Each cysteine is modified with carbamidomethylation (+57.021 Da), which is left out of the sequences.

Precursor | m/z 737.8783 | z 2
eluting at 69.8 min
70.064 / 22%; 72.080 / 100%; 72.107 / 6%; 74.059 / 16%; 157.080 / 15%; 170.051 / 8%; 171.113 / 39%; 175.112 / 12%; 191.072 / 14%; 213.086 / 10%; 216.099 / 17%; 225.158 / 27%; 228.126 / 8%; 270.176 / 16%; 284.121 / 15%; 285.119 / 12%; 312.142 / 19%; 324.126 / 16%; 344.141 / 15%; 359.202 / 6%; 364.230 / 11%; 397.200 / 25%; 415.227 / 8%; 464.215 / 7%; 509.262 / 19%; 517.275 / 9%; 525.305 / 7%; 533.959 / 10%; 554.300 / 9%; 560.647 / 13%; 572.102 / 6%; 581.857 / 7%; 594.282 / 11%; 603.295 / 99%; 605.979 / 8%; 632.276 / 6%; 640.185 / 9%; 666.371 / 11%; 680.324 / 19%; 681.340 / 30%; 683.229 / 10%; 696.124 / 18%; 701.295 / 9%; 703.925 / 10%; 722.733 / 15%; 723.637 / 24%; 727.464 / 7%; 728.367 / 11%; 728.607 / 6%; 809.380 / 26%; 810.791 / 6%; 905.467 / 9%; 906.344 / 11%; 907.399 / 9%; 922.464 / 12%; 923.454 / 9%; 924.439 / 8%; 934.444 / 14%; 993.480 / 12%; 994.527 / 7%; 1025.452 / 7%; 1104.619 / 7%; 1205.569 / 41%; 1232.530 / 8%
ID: IGVPDAIEGTAFER
Certainty: 90%
Could also be: none
Chemical formula: C65H103N17O22
Theoretical neutral mass: 1473.7464 Da
Error: -2.9 ppm
Intensity explained: 40%
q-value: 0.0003
Source protein: Mechanosensitive ion channel (mscS, I3R5E9)
Position in protein: 69-82
Taxon: Haloferax mediterranei
Precursor neutral mass: 1473.742 Da
Annotation:
70.064 / 22% imm(P); 72.080 / 100% imm(V); 72.107 / 6% ?; 74.059 / 16% imm(T); 157.080 / 15% ?; 170.051 / 8% ?; 171.113 / 39% b(2); 175.112 / 12% ?; 191.072 / 14% ?; 213.086 / 10% internal-PD; 216.099 / 17% ?; 225.158 / 27% ?; 228.126 / 8% ?; 270.176 / 16% ?; 284.121 / 15% ?; 285.119 / 12% ?; 312.142 / 19% ?; 324.126 / 16% ?; 344.141 / 15% ?; 359.202 / 6% ?; 364.230 / 11% ?; 397.200 / 25% ?; 415.227 / 8% ?; 464.215 / 7% ?; 509.262 / 19% ?; 517.275 / 9% ?; 525.305 / 7% ?; 533.959 / 10% ?; 554.300 / 9% ?; 560.647 / 13% ?; 572.102 / 6% ?; 581.857 / 7% ?; 594.282 / 11% y(11)-H2O(2+); 603.295 / 99% y(11)(2+); 605.979 / 8% ?; 632.276 / 6% ?; 640.185 / 9% ?; 666.371 / 11% ?; 680.324 / 19% ?; 681.340 / 30% y(13)(2+); 683.229 / 10% ?; 696.124 / 18% ?; 701.295 / 9% ?; 703.925 / 10% ?; 722.733 / 15% ?; 723.637 / 24% ?; 727.464 / 7% ?; 728.367 / 11% ?; 728.607 / 6% ?; 809.380 / 26% y(7); 810.791 / 6% ?; 905.467 / 9% ?; 906.344 / 11% ?; 907.399 / 9% ?; 922.464 / 12% y(8); 923.454 / 9% ?; 924.439 / 8% ?; 934.444 / 14% ?; 993.480 / 12% ?; 994.527 / 7% ?; 1025.452 / 7% ?; 1104.619 / 7% ?; 1205.569 / 41% y(11); 1232.530 / 8% ?

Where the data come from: Source organism: Haloferax mediterranei ATCC 33500. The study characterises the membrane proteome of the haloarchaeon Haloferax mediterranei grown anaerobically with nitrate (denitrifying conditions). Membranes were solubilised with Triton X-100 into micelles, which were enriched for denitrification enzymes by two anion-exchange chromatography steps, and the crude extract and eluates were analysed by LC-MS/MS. Experimental condition: strain: R-4 (ATCC 33500); material: membrane fraction (detergent micelles); genotype: wild type; treatment: anaerobic with 50 mM nitrate (denitrifying); time: 6 days anaerobic incubation; medium: 20% salt water with 0.5% yeast extract; extract: Triton X-100 solubilised membrane proteins; method: reversed-phase peptide LC, positive ESI QTOF, Auto MS/MS. Protein cleavage by trypsin. Dissociation method: CID.